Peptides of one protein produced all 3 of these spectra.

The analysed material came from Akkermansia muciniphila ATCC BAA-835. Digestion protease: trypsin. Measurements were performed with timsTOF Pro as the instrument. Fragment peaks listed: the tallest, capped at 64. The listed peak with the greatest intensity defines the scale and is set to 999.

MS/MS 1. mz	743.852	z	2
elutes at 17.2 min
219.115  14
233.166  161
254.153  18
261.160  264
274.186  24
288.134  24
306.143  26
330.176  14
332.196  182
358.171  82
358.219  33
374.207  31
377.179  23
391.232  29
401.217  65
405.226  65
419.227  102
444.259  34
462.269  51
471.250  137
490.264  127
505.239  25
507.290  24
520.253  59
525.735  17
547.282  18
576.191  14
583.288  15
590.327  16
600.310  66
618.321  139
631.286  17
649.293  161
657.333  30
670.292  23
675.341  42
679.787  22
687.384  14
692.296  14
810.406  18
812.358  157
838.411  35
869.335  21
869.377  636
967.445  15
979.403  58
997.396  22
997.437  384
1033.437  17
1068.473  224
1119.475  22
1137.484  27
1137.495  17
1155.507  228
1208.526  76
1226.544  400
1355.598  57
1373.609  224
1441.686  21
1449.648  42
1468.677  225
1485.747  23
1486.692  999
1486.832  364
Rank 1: LFASAQGYEDMVR (99%)
Ion assignments: 233.166 a2+, 261.160 b2+, 274.186 y2+, 288.134 int(FAS-H2O), 306.143 int(FAS), 332.196 b3+, 358.171 int(ASAQ), 377.179 int(FASA), 391.232 a4+, 401.217 b4-H2O+, 405.226 y3+, 419.227 b4+, 462.269 a5+, 490.264 b5+, 520.253 y4+, 525.735 y9-H2O++, 590.327 a6+, 600.310 b6-H2O+, 618.321 b6+, 631.286 y5-H2O+, 649.293 y5+, 657.333 b7-H2O+, 675.341 b7+, 810.406 a8+, 812.358 y6+, 838.411 b8+, 869.377 y7+, 967.445 b9+, 997.437 y8+, 1068.473 y9+, 1137.495 y10-H2O+, 1155.507 y10+, 1208.526 y11-H2O+, 1226.544 y11+, 1355.598 y12-H2O+, 1373.609 y12+, 1486.692 prec+

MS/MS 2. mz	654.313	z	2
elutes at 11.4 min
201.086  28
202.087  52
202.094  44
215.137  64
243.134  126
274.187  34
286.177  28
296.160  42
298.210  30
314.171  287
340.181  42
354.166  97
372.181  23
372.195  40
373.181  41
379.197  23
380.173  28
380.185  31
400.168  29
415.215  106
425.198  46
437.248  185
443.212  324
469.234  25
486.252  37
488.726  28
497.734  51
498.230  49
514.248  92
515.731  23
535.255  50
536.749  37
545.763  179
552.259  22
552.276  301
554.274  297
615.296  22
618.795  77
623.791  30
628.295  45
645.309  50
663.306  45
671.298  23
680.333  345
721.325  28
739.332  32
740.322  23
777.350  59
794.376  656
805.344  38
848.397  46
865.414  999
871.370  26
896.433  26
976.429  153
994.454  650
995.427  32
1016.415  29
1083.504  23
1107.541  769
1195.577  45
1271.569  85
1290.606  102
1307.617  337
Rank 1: AELEANQDYVR (99%)
Ion assignments: 201.086 b2+, 215.137 int(EL-CO), 243.134 int(EL), 274.187 y2+, 286.177 a3+, 296.160 b3-H2O+, 314.171 b3+, 415.215 a4+, 425.198 b4-H2O+, 437.248 y3+, 443.212 b4+, 486.252 a5+, 488.726 y8-H2O++, 497.734 y8++, 514.248 b5+, 535.255 y4-NH3+, 545.763 y9-NH3++, 552.276 y4+, 554.274 y9++, 618.795 y10++, 628.295 b6+, 645.309 prec-H2O++, 663.306 y5-NH3+, 680.333 y5+, 739.332 b7-NH3+, 777.350 y6-NH3+, 794.376 y6+, 848.397 y7-NH3+, 865.414 y7+, 871.370 b8+, 994.454 y8+, 1016.415 b9-H2O+, 1107.541 y9+, 1307.617 prec+

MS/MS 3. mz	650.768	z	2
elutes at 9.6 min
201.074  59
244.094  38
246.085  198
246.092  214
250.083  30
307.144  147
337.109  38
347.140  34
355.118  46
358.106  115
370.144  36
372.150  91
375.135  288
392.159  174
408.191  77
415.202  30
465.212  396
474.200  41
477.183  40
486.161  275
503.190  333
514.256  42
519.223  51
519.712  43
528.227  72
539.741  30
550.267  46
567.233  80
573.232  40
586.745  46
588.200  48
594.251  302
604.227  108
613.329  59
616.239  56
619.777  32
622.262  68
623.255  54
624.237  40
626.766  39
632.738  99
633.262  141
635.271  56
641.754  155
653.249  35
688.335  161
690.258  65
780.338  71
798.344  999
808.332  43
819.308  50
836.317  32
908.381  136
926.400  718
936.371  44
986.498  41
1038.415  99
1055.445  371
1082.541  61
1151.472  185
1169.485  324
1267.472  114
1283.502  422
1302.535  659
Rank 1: MNEQFGEGTC[+57.0215]K (99%)
Ion assignments: 244.094 int(NE), 246.092 b2+, 307.144 y2+, 347.140 a3+, 358.106 b3-NH3+, 372.150 int(NEQ), 375.135 b3+, 408.191 y3+, 465.212 y4+, 486.161 b4-NH3+, 503.190 b4+, 519.223 y9-H2O++, 519.712 y9-NH3++, 528.227 y9++, 594.251 y5+, 633.262 y6-H2O+, 641.754 prec-H2O++, 690.258 b6-NH3+, 780.338 y7-H2O+, 798.344 y7+, 808.332 a7+, 819.308 b7-NH3+, 836.317 b7+, 908.381 y8-H2O+, 926.400 y8+, 1038.415 y9-NH3+, 1055.445 y9+, 1151.472 y10-H2O+, 1169.485 y10+

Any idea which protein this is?
Tryptophan--tRNA ligase (trpS, B2ULC6).

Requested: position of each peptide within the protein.
MNEQFGEGTCK (160-170), LFASAQGYEDMVR (239-251), AELEANQDYVR (283-293).

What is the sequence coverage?
Sequence coverage: 35/321 residues, 11%.